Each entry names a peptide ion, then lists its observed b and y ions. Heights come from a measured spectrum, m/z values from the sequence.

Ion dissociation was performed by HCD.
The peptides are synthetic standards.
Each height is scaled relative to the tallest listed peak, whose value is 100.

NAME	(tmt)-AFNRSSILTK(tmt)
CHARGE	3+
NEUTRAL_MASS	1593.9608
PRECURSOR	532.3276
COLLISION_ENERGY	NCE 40
    301.207 (30) "b1"
    359.714 (23) "b4++"
    376.276 (57) "y1"
    403.230 (6) "b5++"
    446.746 (14) "b6++"
    448.276 (29) "b2"
    477.323 (100) "y2"
    503.288 (14) "b7++"
    517.332 (3) "y7++"
    559.830 (12) "b8++"
    562.319 (22) "b3"
    574.353 (4) "y8++"
    590.407 (85) "y3"
    610.353 (10) "b9++"
    647.888 (11) "y9++"
    703.492 (17) "y4"
    790.524 (18) "y5"
    805.452 (2) "b5"
    877.556 (22) "y6"
    892.484 (5) "b6"
    1005.568 (7) "b7"
    1118.652 (5) "b8"
    1219.700 (3) "b9"
END

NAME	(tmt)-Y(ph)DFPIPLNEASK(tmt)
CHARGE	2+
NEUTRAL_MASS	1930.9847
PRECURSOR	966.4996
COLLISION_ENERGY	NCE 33
    376.276 (44) "y1"
    463.308 (29) "y2"
    473.200 (10) "b1"
    534.345 (19) "y3"
    588.227 (70) "b2"
    663.387 (4) "y4"
    735.295 (39) "b3"
    777.430 (13) "y5"
    832.348 (13) "b4"
    945.432 (68) "b5"
    987.567 (100) "y7"
    1042.485 (3) "b6"
    1155.569 (5) "b7"
    1197.704 (29) "y9"
    1269.612 (7) "b8"
    1344.772 (24) "y10"
    1398.654 (4) "b9"
    1459.799 (4) "y11"
    1469.692 (6) "b10"
END

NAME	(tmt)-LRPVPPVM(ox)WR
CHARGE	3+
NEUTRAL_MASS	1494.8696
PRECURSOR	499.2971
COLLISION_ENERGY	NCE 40
    175.119 (89) "y1"
    250.181 (62) "b2++"
    298.708 (20) "b3++"
    343.254 (44) "b1"
    348.242 (80) "b4++"
    352.681 (6) "y5++"
    361.198 (26) "y2"
    396.768 (100) "b5++"
    401.207 (6) "y6++"
    445.295 (95) "b6++"
    494.829 (68) "b7++"
    499.355 (9) "b2"
    508.234 (2) "y3"
    568.347 (6) "b8++"
    596.408 (9) "b3"
    607.302 (2) "y4"
    661.386 (3) "b9++"
    695.477 (26) "b4"
    704.355 (18) "y5"
    801.408 (12) "y6"
    889.582 (3) "b6"
    988.651 (12) "b7"
    997.529 (2) "y8"
END

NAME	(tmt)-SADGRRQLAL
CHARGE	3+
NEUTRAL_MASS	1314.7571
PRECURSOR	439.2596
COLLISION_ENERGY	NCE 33
    132.102 (5) "y1"
    203.139 (4) "y2"
    317.202 (2) "b1"
    388.239 (3) "b2"
    407.256 (100) "y7++"
    436.749 (4) "b6++"
    503.266 (56) "b3"
END

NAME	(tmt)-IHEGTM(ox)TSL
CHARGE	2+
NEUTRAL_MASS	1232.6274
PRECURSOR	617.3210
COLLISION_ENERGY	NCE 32
    132.102 (4) "y1"
    219.134 (24) "y2"
    320.182 (9) "y3"
    333.692 (10) "b4++"
    343.254 (13) "b1"
    384.216 (43) "b5++"
    457.734 (100) "b6++"
    480.313 (36) "b2"
    508.258 (53) "b7++"
    551.774 (26) "b8++"
    609.356 (40) "b3"
    666.377 (19) "b4"
    767.425 (30) "b5"
    891.388 (2) "y8"
    914.460 (18) "b6"
    1015.508 (2) "b7"
END

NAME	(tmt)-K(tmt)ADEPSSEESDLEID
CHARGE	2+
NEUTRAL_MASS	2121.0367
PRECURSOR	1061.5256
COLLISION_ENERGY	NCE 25
    134.045 (1) "y1"
    247.129 (3) "y2"
    376.171 (1) "y3"
    587.329 (1) "b7++"
    587.428 (3) "b1"
    651.851 (6) "b8++"
    658.465 (2) "b2"
    716.372 (10) "b9++"
    759.888 (6) "b10++"
    773.492 (24) "b3"
    817.401 (61) "b11++"
    820.357 (1) "y7"
    873.944 (38) "b12++"
    902.535 (11) "b4"
    938.465 (100) "b13++"
    995.007 (49) "b14++"
    1220.516 (3) "y11"
    1302.694 (2) "b8"
    1349.559 (2) "y12"
    1431.737 (2) "b9"
END

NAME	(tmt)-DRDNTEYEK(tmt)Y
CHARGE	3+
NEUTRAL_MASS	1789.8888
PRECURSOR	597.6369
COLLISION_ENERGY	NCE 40
    182.081 (28) "y1"
    251.153 (20) "b2++"
    308.666 (89) "b3++"
    345.197 (49) "b1"
    365.688 (20) "b4++"
    416.212 (13) "b5++"
    480.733 (78) "b6++"
    501.298 (10) "b2"
    539.339 (100) "y2"
    562.265 (25) "b7++"
    588.293 (5) "y7++"
    616.325 (14) "b3"
    626.786 (39) "b8++"
    668.382 (78) "y3"
    723.857 (16) "y9++"
    730.368 (8) "b4"
    831.445 (68) "y4"
    960.488 (30) "y5"
    1175.578 (4) "y7"
    1252.564 (16) "b8"
END

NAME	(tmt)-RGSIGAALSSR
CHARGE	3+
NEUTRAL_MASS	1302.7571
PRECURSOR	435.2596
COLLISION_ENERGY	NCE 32
    175.119 (61) "y1"
    193.639 (17) "b1++"
    222.150 (17) "b2++"
    231.637 (3) "y4++"
    262.151 (12) "y2"
    265.666 (28) "b3++"
    322.208 (3) "b4++"
    349.183 (64) "y3"
    350.719 (28) "b5++"
    386.237 (65) "b6++"
    421.756 (100) "b7++"
    443.293 (2) "b2"
END

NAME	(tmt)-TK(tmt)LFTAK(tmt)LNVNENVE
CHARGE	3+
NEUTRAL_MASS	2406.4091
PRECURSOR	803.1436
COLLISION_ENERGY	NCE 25
    148.060 (33) "y1"
    247.129 (67) "y2"
    361.172 (33) "y3"
    401.284 (17) "b3++"
    474.818 (67) "b4++"
    525.342 (33) "b5++"
    560.860 (33) "b6++"
    604.257 (33) "y5"
    739.489 (100) "b7++"
    796.031 (83) "b8++"
    853.053 (50) "b9++"
    902.587 (100) "b10++"
    959.608 (33) "b11++"
    1024.130 (67) "b12++"
    1081.151 (100) "b13++"
    1130.685 (17) "b14++"
END

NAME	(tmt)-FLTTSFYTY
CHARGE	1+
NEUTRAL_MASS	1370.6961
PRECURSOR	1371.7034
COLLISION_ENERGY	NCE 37
    283.129 (2) "y2"
    377.239 (100) "b1"
    490.323 (70) "b2"
    591.370 (55) "b3"
    692.418 (37) "b4"
    779.450 (45) "b5"
    926.518 (12) "b6"
    1089.582 (5) "b7"
    1190.630 (1) "b8"
END

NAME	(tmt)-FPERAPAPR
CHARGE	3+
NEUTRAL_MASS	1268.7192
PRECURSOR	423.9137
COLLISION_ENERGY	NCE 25
    175.119 (22) "y1"
    220.634 (28) "y4++"
    256.153 (10) "y5++"
    272.172 (8) "y2"
    334.204 (83) "y6++"
    343.209 (8) "y3"
    377.239 (40) "b1"
    380.221 (78) "b4++"
    415.740 (23) "b5++"
    440.262 (84) "y4"
    447.251 (26) "y8++"
    464.266 (3) "b6++"
    474.291 (2) "b2"
    499.785 (100) "b7++"
    511.299 (54) "y5"
    548.311 (17) "b8++"
    603.334 (46) "b3"
END

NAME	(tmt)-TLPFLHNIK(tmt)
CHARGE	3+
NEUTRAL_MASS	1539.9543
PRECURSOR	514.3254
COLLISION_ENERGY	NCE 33
    331.218 (8) "b1"
    370.734 (66) "y4++"
    376.276 (57) "y1"
    427.276 (7) "y5++"
    444.302 (48) "b2"
    469.787 (28) "b6++"
    489.360 (55) "y2"
    526.808 (32) "b7++"
    541.355 (4) "b3"
    549.337 (6) "y7++"
    583.350 (5) "b8++"
    603.403 (100) "y3"
    605.879 (1) "y8++"
    688.423 (70) "b4"
    740.462 (22) "y4"
    801.507 (71) "b5"
    853.546 (3) "y5"
    938.566 (1) "b6"
END